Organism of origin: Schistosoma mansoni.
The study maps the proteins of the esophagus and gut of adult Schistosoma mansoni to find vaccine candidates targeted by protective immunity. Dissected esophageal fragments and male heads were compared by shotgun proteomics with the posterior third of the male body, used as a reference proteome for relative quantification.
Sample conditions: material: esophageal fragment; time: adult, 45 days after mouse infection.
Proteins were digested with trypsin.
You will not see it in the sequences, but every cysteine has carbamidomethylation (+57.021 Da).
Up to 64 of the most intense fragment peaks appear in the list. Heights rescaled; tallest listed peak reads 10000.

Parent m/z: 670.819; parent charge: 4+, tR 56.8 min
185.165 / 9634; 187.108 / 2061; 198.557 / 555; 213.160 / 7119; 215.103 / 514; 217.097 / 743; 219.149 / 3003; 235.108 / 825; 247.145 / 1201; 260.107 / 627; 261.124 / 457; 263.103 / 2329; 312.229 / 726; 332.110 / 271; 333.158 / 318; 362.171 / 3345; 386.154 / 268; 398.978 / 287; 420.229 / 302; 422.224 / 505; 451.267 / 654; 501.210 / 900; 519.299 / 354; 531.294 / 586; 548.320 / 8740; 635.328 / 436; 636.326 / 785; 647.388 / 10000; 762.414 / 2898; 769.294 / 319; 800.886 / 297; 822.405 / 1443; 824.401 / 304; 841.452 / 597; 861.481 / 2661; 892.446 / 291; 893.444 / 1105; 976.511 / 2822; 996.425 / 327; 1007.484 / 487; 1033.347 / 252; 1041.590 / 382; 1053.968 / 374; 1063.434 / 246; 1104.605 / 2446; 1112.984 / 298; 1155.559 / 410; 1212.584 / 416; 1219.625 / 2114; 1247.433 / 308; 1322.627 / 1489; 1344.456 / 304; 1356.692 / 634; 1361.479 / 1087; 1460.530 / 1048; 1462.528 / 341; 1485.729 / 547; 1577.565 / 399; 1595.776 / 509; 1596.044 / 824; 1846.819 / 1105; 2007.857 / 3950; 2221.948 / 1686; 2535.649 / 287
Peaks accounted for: 185.165 = a2, 187.108 = int DV-CO, 213.160 = b2, 215.103 = int DV, 219.149 = int VF-CO, 235.108 = int FD-CO, 247.145 = int VF, 260.107 = int VC, 261.124 = int PY, 263.103 = int FD, 312.229 = b3, 332.110 = int SDE, 362.171 = int VFD, 451.267 = y3, 531.294 = y4-NH3, 548.320 = y4, 647.388 = y5, 762.414 = y6, 800.886 = y13 2+, 861.481 = y7, 976.511 = y8, 1053.968 = y17 2+, 1104.605 = y9, 1219.625 = y10, 1356.692 = y11, 1485.729 = y12, 2007.857 = y16, 2221.948 = y18
Candidates: {"VLVFDVCCSDEHDKDVDVPYIR": "90%"}
Modified residues: only the fixed ones | Molecular formula: C116H178N30O39S2 | Monoisotopic mass: 2679.2309 Da | Share of listed intensity explained: 78% | Source protein: E1 ubiquitin-activating enzyme (A0A3Q0KRK3) | Taxon: Schistosoma mansoni | Order taken from the database: V1-L2, C7-S9, Y20-R22